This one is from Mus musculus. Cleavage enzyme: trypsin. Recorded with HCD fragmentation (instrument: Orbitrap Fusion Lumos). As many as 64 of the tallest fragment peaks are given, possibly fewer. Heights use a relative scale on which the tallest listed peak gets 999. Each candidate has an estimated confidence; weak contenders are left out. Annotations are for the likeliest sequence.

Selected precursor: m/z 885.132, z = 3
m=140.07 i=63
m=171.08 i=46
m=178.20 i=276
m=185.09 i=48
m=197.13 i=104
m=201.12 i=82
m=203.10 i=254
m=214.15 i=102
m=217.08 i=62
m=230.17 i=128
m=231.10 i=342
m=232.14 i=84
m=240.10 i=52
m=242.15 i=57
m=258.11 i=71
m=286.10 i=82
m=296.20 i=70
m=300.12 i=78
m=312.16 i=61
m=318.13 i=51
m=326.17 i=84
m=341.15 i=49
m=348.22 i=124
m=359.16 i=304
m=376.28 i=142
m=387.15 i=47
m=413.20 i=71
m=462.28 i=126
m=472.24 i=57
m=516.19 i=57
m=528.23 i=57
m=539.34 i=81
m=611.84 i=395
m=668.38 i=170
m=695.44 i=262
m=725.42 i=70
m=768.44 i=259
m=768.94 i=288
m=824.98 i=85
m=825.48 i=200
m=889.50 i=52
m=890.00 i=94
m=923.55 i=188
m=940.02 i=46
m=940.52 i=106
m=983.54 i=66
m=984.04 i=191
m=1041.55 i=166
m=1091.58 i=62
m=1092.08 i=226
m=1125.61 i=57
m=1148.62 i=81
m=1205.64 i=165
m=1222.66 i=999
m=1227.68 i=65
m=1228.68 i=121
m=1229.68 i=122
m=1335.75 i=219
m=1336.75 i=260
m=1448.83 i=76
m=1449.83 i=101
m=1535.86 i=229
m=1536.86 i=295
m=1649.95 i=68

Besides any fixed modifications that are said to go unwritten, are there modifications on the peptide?
Yep: a TMT 6/10/11-plex tag on K21.

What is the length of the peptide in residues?
It has 21 residues.

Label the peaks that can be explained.
int. PS = 185.09, int. IS = 201.12, a2 = 203.10, int. QL-CO = 214.15, int. TD = 217.08, tag ion = 230.17, b2 = 231.10, int. EQ-H2O = 240.10, int. QL = 242.15, int. EQ = 258.11, int. PSD = 300.12, int. STE = 318.13, b3-H2O = 341.15, y3 2+ = 348.22, b3 = 359.16, y1 = 376.28, int. LPSD = 413.20, y5 2+ = 462.28, b4 = 472.24, int. PSDID = 528.23, y2 = 539.34, y8 2+ = 611.84, y9 2+ = 668.38, y3 = 695.44, y11 2+ = 768.44, y11 2+ 13C = 768.94, y12 2+ = 824.98, y13 2+ = 889.50, y13 2+ 13C = 890.00, y5 = 923.55, y14 2+ = 940.02, y15 2+ = 983.54, y17 2+ = 1091.58, y7 = 1125.61, y8-NH3 = 1205.64, y8 = 1222.66, y9 = 1335.75, y9 13C = 1336.75, y10 = 1448.83, y10 13C = 1449.83, y11 = 1535.86, y11 13C = 1536.86

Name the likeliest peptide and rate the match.
TEQLTDSTEISLLPSDIDRYK[TMT6plex] [firm]

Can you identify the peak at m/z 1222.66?
That peak, m/z 1222.66, is y8: the last 8 residues (PSDIDRYK), charge 1+.